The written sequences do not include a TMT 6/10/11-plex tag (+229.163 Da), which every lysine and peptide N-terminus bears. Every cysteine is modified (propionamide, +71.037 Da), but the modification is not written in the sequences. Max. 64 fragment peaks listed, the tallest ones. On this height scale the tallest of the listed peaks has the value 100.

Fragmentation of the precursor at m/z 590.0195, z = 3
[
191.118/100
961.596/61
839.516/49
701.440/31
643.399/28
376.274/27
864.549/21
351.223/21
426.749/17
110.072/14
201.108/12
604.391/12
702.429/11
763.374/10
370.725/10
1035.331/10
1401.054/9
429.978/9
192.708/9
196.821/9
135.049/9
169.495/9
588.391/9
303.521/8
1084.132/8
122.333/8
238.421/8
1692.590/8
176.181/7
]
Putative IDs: {"LQTAPVPMPDLK": "90%"}
Chemical formula: C75[13C]8H140N16[15N]2O21S | Precursor mass error: -0.2 ppm | Intensity explained: 31% | Bond coverage: 5 of 11 | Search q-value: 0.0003 | Protein match: Microtubule-associated protein tau (Mapt, P10637) | Residues: 535-546 | Measured neutral mass: 1767.037 Da | Stretches of unproven order: L1-A4, P5-V6, P7-M8, D10-L11
Identified fragments: {"351.223": "y(4)^2", "376.274": "y(1)", "604.391": "y(3)", "643.399": "b(4)", "701.440": "y(4)", "839.516": "b(6)"}

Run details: Biological source: Mus musculus. Sample details: material: brain myelin; mixed conditions: wild type and FA2H knockout at 6, 13 and 17 months. The peptides come from proteins digested with trypsin. Measurements were performed with LTQ Orbitrap Velos as the instrument. Charge deconvolution was applied to those fragments whose charge was readable.